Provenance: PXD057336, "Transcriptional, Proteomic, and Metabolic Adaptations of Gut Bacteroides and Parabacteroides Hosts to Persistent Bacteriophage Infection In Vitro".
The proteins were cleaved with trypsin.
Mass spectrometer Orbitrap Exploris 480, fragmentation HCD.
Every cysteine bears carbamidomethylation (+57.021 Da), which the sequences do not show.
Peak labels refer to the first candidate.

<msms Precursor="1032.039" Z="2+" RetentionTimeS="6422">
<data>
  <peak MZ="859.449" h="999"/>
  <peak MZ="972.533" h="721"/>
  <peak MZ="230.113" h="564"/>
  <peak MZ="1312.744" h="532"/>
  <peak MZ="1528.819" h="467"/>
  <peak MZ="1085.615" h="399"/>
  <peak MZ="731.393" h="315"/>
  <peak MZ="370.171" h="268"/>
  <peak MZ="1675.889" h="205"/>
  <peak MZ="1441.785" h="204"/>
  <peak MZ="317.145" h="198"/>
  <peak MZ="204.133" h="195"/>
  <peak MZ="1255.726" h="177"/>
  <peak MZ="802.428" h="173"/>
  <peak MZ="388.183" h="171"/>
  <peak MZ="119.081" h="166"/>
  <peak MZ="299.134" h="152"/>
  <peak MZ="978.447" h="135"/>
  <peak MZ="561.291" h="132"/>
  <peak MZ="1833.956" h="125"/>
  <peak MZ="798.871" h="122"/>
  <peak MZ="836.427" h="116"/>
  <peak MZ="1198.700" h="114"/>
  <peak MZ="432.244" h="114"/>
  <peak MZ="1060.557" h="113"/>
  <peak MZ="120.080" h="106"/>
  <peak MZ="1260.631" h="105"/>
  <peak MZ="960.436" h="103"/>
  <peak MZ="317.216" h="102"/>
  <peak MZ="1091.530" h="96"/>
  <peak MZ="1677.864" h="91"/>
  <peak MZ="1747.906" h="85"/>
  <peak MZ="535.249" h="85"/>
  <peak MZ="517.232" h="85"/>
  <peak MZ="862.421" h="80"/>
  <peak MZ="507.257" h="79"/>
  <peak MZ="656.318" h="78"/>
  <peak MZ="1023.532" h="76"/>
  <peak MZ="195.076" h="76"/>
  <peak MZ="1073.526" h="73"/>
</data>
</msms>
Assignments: 120.080 is imm. F, 204.133 is y2+, 230.113 is b2+, 299.134 is b3-H2O+, 317.145 is b3+, 317.216 is y3+, 370.171 is b4-H2O+, 388.183 is b4+, 432.244 is y4+, 507.257 is a5+, 535.249 is b5+, 561.291 is y5+, 731.393 is y7+, 802.428 is y8+, 859.449 is y9+, 960.436 is b10-H2O+, 972.533 is y10+, 978.447 is b10+, 1073.526 is b11-H2O+, 1085.615 is y11+, 1091.530 is b11+, 1198.700 is y12+, 1255.726 is y13+, 1312.744 is y14+, 1441.785 is y15+, 1528.819 is y16+, 1675.889 is y17+, 1833.956 is y19+
Best candidate: TQSAFSEGGLIIGAGLEDLGK (confidence 99%)
Modifications: none
Precursor neutral mass: 2062.063 Da